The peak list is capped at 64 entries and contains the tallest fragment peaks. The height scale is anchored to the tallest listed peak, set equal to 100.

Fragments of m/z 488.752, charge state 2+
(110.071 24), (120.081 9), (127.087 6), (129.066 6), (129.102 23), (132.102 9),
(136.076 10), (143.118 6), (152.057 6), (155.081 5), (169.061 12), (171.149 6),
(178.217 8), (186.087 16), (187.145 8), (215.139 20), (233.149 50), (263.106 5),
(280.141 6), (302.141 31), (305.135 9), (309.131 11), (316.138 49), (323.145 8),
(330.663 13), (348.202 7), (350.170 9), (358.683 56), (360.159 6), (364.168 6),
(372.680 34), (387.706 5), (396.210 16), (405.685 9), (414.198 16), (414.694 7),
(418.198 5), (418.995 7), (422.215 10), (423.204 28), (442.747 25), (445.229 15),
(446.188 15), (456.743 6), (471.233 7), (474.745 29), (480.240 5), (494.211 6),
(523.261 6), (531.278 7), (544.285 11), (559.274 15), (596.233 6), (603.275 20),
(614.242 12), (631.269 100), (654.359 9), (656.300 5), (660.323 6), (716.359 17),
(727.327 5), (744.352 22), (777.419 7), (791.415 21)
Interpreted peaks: 110.071 [immonium H], 132.102 [y1], 169.061 [b2-17], 186.087 [b2], 215.139 [y2-18], 233.149 [y2], 305.135 [b3-18], 309.131 [int. HGN], 316.138 [b6(2+)], 323.145 [b3], 364.168 [b7-17(2+)], 372.680 [b7(2+)], 396.210 [y7(2+)], 414.198 [b8-18(2+)], 414.694 [b8-17(2+)], 422.215 [int. GNHI], 423.204 [b8(2+)], 446.188 [int. HGNH], 480.240 [parent-17(2+)], 494.211 [b5], 603.275 [a6], 614.242 [b6-17], 631.269 [b6], 654.359 [y6], 716.359 [a7], 727.327 [b7-17], 744.352 [b7], 791.415 [y7]
First choice: GQHGNHITL
Confidence: very high
Modified residues: none
Formula: C41H65N15O13
Monoisotopic mass: 975.4886 Da
Share of listed intensity explained: 58%
Bonds covered: 6 of 8
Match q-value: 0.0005
Order not shown by the fragments: G1-Q2, G4-N5

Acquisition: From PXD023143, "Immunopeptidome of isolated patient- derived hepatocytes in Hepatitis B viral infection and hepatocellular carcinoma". The sample was prepared from Homo sapiens. Conditions of this sample: extract: HLA-I bound peptides (immunoprecipitation). Digestion enzyme: none used. The instrument was Orbitrap Fusion Lumos, and the fragmentation method was HCD.